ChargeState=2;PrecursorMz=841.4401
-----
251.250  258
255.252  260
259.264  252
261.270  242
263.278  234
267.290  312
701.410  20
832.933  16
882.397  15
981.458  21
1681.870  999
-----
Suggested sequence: (tmtpro)-NEC(cam)SSVYSK(tmtpro) - good
Formula: C59[13C]14H118N14[15N]4O24S
Matched intensity: 41%
Bond coverage: 2 of 8
Organism: Cricetulus griseus
Neutral mass: 1680.866 Da
Residues the ladder does not order: N1-S5, Y7-K9
Ions assigned:
701.410  y3
832.933  precursor-NH3++
882.397  b5
981.458  b6
1681.870  precursor

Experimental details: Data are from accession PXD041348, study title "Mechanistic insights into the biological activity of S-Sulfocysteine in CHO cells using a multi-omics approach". Organism of origin: Cricetulus griseus. Conditions of this sample: run type: fraction series; strain: CHO-K1 GS; material: cells; extract: tryptic peptides, high pH reversed-phase fraction; fraction: fraction 2. The digesting enzyme was trypsin. The experiment used timsTOF Pro as its mass spectrometer.